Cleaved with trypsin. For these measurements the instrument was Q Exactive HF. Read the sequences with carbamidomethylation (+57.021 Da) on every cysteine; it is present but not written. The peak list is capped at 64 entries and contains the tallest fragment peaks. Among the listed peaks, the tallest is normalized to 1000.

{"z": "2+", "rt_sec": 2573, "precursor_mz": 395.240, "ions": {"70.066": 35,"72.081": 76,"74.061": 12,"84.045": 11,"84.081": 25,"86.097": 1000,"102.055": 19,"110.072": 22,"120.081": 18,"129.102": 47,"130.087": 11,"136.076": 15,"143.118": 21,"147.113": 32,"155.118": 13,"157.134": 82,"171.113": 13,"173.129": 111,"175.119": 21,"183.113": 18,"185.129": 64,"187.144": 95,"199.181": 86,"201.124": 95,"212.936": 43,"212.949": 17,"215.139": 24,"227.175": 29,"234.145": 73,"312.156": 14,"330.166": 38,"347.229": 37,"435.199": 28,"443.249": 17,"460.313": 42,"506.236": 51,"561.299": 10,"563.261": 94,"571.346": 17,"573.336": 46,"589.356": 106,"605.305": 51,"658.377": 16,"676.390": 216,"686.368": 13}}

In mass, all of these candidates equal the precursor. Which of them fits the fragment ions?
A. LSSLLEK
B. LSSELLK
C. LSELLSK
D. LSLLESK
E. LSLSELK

It is C, LSELLSK. The b and y ion matches total 4 for A, 4 for B, 9 for C, 5 for D and 4 for E.

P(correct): 98%
Assigned peaks: imm(L/I) = 86.097 | y6 = 676.390 | a2 = 173.129 | y5 = 589.356 | b2 = 201.124 | int LL-CO = 199.181 | y2 = 234.145 | y1-H2O = 129.102 | y4 = 460.313 | b3 = 330.166 | y3 = 347.229 | y1 = 147.113 | int LL = 227.175 | imm(K-NH3) = 84.081 | imm(E) = 102.055 | b2-H2O = 183.113 | y5-H2O = 571.346 | b4 = 443.249 | y6-H2O = 658.377 | b3-H2O = 312.156 | imm(E-H2O) = 84.045 | y1-NH3 = 130.087